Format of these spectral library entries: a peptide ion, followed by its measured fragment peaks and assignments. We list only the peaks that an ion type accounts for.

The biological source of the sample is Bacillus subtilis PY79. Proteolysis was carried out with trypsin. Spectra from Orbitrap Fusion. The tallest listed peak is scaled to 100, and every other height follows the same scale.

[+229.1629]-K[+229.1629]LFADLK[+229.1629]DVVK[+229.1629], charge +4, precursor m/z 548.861
-----
(120.081,2.73%) (imm. F)
(230.171,11.72%) (intact tag)
(376.278,8.17%) (y(1))
(475.346,3.36%) (y(2))
(559.435,2.64%) (a(1))
(574.416,3.81%) (y(3))
(587.432,3.29%) (b(1))
(672.520,2.42%) (a(2))
(689.444,4.16%) (y(4))
(700.515,2.52%) (b(2))
(819.590,1.59%) (a(3))
(847.585,3.14%) (b(3))
(1033.650,13.43%) (b(5))
(1046.702,1.12%) (y(5))
(1146.725,1.46%) (b(6))
(1159.787,8.39%) (y(6))
(1274.819,2.01%) (y(7))
(1345.857,7.72%) (y(8))
(1492.922,2.84%) (y(9))
(1606.005,3.46%) (y(10))
(1619.024,17.79%) (b(8))
(1718.088,4.44%) (b(9))
(1817.159,3.43%) (b(10))
(2192.429,100.00%) (parent)
-----
Chance of being right: 99%

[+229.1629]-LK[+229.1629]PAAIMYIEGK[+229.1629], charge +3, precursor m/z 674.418
-----
(136.076,10.48%) (imm. Y)
(230.171,66.00%) (intact tag)
(315.260,7.82%) (a(1))
(343.255,8.75%) (b(1))
(376.277,23.96%) (y(1))
(433.299,35.05%) (y(2))
(544.332,5.90%) (y(3)-H2O)
(562.342,40.54%) (y(3))
(672.520,10.28%) (a(2))
(700.513,27.69%) (b(2))
(821.465,16.75%) (y(5)-NH3)
(838.491,28.90%) (y(5))
(840.611,16.17%) (a(4))
(868.607,33.31%) (b(4))
(911.647,36.88%) (a(5))
(939.643,100.00%) (b(5))
(969.532,17.00%) (y(6))
(1024.729,29.31%) (a(6))
(1052.727,90.18%) (b(6))
(1183.768,65.50%) (b(7))
(1321.742,9.82%) (y(10))
-----
Chance of being right: 99%

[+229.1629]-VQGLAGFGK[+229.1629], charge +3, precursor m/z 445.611
-----
(120.081,59.38%) (imm. F)
(177.103,18.04%) (int(GF-CO))
(205.098,4.25%) (int(GF))
(230.171,32.98%) (intact tag)
(276.135,1.30%) (int(AGF))
(301.245,9.24%) (a(1))
(329.239,18.01%) (b(1))
(376.277,15.89%) (y(1))
(429.304,5.71%) (a(2))
(433.299,98.58%) (y(2))
(457.299,32.76%) (b(2))
(486.325,9.18%) (a(3))
(497.293,1.77%) (b(3)-NH3)
(514.320,100.00%) (b(3))
(580.368,16.36%) (y(3))
(599.410,28.47%) (a(4))
(627.405,48.02%) (b(4))
(637.389,23.88%) (y(4))
(670.447,3.79%) (a(5))
(698.442,18.23%) (b(5))
(708.427,9.58%) (y(5))
(755.464,20.09%) (b(6))
-----
Chance of being right: 99%

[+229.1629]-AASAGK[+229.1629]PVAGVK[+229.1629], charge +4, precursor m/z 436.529
-----
(230.171,44.10%) (intact tag)
(301.208,4.30%) (b(1))
(344.250,3.99%) (a(2))
(376.277,34.25%) (y(1))
(441.267,6.61%) (b(3)-H2O)
(459.276,8.22%) (b(3))
(475.346,7.00%) (y(2))
(532.367,20.23%) (y(3))
(603.405,22.93%) (y(4))
(702.475,3.85%) (y(5))
(916.600,42.55%) (a(6))
(926.585,15.35%) (b(6)-H2O)
(944.595,100.00%) (b(6))
(1112.722,14.88%) (a(8))
(1140.719,9.06%) (b(8))
(1211.755,4.76%) (b(9))
(1268.776,4.57%) (b(10))
-----
Chance of being right: 90%

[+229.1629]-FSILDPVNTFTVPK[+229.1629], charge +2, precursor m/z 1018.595
-----
(120.081,2.88%) (imm. F)
(169.134,4.57%) (int(PV-CO))
(197.129,3.78%) (int(PV))
(216.099,2.95%) (int(NT))
(230.171,52.12%) (intact tag)
(311.173,7.75%) (int(PVN))
(349.245,7.63%) (a(1))
(376.277,14.91%) (y(1))
(377.240,14.54%) (b(1))
(412.221,3.32%) (int(PVNT))
(436.278,6.21%) (a(2))
(464.273,35.23%) (b(2))
(473.331,87.65%) (y(2))
(549.363,13.58%) (a(3))
(559.347,4.29%) (b(3)-H2O)
(572.400,7.16%) (y(3))
(577.357,25.57%) (b(3))
(662.448,2.17%) (a(4))
(673.449,3.61%) (y(4))
(690.442,17.66%) (b(4))
(787.463,2.13%) (b(5)-H2O)
(805.470,100.00%) (b(5))
(820.517,3.53%) (y(5))
(902.523,4.71%) (b(6))
(973.597,2.10%) (a(7))
(1001.591,9.75%) (b(7))
(1115.636,3.80%) (b(8))
(1216.682,1.64%) (b(9))
(1231.733,4.27%) (y(9))
-----
Chance of being right: 99%